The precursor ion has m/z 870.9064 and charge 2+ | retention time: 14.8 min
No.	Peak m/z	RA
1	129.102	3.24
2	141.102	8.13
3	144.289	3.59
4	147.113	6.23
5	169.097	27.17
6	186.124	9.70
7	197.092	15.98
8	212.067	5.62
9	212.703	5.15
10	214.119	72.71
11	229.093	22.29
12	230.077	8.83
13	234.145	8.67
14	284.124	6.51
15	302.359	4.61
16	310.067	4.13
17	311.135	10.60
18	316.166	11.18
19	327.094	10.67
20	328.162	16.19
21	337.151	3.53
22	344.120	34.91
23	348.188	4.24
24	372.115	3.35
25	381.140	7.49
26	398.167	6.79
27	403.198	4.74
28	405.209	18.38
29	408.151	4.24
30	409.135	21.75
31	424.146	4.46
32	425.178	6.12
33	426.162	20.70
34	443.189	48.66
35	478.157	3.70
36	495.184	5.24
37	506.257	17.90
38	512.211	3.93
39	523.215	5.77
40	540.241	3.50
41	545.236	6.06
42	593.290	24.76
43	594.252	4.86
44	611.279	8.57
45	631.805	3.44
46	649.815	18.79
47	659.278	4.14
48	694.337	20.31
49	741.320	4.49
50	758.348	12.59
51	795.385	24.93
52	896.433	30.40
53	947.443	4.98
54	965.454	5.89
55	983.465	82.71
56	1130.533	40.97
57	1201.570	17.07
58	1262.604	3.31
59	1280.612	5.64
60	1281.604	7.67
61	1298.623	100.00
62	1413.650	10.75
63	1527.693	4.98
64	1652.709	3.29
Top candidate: VNNDPAFSTTTSTGNSK, probability 98%
Mods: none; Chemical formula: C71H113N21O30; Theoretical neutral mass: 1739.7962 Da; Bond coverage: 15 of 16; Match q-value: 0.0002; Stretches of unproven order: V1-N2
Explained peaks:
mz,ion
1298.623,y13
983.465,y10
214.119,b2
443.189,b4
1130.533,y11
344.120,int NND
896.433,y9
169.097,int PA
795.385,y8
593.290,y6
229.093,int NN
426.162,b4-NH3
694.337,y7
649.815,y13²⁺
405.209,y4
506.257,y5
1201.570,y12
328.162,b3
197.092,b2-NH3
758.348,b7
316.166,int PAF
1413.650,y14
311.135,b3-NH3
186.124,a2
230.077,int ND
234.145,y2
611.279,b6
141.102,int PA-CO
1281.604,y13-NH3
398.167,int NDPA
284.124,int DPA
147.113,y1
425.178,b4-H2O
965.454,y10-H2O
523.215,b5-NH3
1280.612,y13-H2O
1527.693,y15
594.252,b6-NH3
403.198,int PAFS
741.320,b7-NH3
348.188,y3
540.241,b5
129.102,y1-H2O

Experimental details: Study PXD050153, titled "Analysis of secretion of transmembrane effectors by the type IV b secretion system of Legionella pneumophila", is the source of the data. The analysed material came from Legionella pneumophila. The enzyme used for digestion was trypsin. The mass spectrometer used was Q Exactive, with HCD as the fragmentation method.